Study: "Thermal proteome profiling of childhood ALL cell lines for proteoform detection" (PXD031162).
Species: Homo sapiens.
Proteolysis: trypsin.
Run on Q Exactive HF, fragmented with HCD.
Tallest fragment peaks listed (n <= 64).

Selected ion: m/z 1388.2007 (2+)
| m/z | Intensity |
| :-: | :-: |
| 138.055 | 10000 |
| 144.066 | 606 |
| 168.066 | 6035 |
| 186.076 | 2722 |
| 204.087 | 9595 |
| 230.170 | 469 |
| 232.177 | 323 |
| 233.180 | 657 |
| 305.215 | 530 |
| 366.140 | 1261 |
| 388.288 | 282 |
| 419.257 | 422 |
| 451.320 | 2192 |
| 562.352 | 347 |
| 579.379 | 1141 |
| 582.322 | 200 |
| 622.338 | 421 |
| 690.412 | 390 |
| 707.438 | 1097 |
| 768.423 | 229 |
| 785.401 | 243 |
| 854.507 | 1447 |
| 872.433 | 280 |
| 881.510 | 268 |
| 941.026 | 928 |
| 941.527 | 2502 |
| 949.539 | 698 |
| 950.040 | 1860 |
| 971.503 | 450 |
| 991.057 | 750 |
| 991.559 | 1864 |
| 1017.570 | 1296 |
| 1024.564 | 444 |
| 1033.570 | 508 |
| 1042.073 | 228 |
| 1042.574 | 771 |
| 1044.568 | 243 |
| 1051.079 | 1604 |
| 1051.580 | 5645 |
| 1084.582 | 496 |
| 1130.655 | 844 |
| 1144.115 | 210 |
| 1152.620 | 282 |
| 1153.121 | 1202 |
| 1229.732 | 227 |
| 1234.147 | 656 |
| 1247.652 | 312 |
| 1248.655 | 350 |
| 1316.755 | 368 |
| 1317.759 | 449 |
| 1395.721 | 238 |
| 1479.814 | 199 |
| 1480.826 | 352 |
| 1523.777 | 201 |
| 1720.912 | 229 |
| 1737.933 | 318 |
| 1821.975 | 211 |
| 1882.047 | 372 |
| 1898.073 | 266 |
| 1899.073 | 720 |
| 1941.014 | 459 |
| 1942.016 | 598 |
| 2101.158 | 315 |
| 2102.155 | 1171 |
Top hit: [+304.2071]-NYSVLYFQQK[+304.2071] plus an N-glycan near 876 Da; its composition is open, taking the precursor as the M+1 isotope peak
Confidence: very likely, 90%
Peaks accounted for:
m/z 451.32: y1
m/z 579.38: y2
m/z 707.44: y3
m/z 854.51: y4
m/z 1017.57: y5
m/z 1130.66: y6
m/z 1229.73: y7
m/z 1316.76: y8
m/z 1479.81: y9
m/z 419.26: b1
m/z 582.32: b2
m/z 768.42: b4
m/z 881.51: b5
m/z 1044.57: b6
m/z 562.35: y2-17
m/z 690.41: y3-17
m/z 138.06: HexNAc fragment oxonium
m/z 144.07: HexNAc fragment oxonium
m/z 168.07: HexNAc-2H2O oxonium
m/z 186.08: HexNAc-H2O oxonium
m/z 204.09: HexNAc oxonium
m/z 366.14: HexHexNAc oxonium
m/z 949.54: Y0^2+
m/z 1051.08: Y1^2+
m/z 1152.62: Y2^2+
m/z 1898.07: Y0
m/z 2101.16: Y1
m/z 305.22: intact tag
m/z 1317.76: y8 iso1
m/z 1480.83: y9 iso1